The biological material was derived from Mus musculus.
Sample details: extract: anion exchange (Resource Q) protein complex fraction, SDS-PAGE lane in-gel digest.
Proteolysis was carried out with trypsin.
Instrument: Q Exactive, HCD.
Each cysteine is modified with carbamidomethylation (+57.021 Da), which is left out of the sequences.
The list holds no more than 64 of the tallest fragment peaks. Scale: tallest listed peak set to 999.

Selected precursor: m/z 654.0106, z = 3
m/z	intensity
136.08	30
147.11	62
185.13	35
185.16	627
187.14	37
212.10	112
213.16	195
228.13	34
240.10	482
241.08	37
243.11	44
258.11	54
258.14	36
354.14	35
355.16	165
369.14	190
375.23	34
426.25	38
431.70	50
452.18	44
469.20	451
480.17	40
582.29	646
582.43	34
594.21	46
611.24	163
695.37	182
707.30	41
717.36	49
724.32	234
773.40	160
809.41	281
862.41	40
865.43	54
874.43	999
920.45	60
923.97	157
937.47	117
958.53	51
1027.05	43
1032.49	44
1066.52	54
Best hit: LVSDIANAW(+31.99)RGLEQVEK (confidence 35%)
Ions assigned: 147.11 -> y1 | 185.13 -> int(IA) | 185.16 -> a2 | 213.16 -> b2 | 228.13 -> int(QV) | 240.10 -> int(EQ-H2O) | 258.11 -> int(EQ) | 258.14 -> y2-H2O | 375.23 -> y3 | 695.37 -> b7-H2O | 773.40 -> y13(2+) | 865.43 -> y15-H2O(2+) | 874.43 -> y15(2+) | 923.97 -> y16(2+) | 958.53 -> y8